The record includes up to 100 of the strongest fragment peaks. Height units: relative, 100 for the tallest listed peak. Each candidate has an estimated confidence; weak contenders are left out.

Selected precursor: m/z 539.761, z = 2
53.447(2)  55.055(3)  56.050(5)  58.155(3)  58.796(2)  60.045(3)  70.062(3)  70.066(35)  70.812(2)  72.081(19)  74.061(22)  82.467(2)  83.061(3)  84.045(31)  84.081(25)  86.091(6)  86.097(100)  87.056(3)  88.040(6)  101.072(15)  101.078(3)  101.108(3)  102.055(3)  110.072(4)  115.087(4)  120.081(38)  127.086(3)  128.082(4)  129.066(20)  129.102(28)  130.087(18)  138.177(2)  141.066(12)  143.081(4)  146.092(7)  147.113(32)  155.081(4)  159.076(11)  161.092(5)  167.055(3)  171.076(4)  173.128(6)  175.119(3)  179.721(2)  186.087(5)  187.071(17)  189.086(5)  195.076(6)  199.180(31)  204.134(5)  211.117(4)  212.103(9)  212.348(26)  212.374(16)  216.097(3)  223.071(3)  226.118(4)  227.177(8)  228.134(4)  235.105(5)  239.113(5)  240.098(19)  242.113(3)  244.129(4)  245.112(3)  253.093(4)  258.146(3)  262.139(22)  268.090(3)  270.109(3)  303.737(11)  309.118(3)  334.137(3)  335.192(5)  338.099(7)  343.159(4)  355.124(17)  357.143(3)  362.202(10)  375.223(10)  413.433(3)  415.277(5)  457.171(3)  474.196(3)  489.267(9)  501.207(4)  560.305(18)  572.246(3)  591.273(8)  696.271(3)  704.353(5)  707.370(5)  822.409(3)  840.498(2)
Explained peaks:
immonium Q-NH3	84.045
immonium K-NH3	84.081
immonium L/I	86.097
immonium N	87.056
immonium D	88.040
a1	101.072
immonium K	101.108
immonium F	120.081
y1-H2O	129.102
y1-NH3	130.087
y1	147.113
b2-H2O	239.113
b2-NH3	240.098
y2-H2O	244.129
y2-NH3	245.112
y2	262.139
int(NLD)	343.159
b3-NH3	355.124
y3	375.223
y4	489.267
b4-H2O	501.207
y5	560.305
b5-H2O	572.246
y6	707.370
y7	822.409
Candidate: QQDFANLDK
Estimated probability: 99%
PTMs: none | Chemical formula: C46H71N13O17 | Monoisotopic mass: 1077.5091 Da | Protein: Putative tRNA (cytidine(34)-2'-O)-methyltransferase (FTRO_0021700, A0A3F3HDC2) | Residues: 152-160 | Taxon: Fructobacillus tropaeoli | Observed mass: 1077.507 Da

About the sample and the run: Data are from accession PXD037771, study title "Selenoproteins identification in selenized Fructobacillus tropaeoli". Sample species: Fructobacillus tropaeoli. The sample: strain: CRL 2034; material: cell-free extract; medium: MRSf; time: 24 h growth; extract: size-exclusion chromatography selenium peak fraction, trypsin digest. Protease: trypsin. MS instrument: Q Exactive HF | fragmentation: HCD.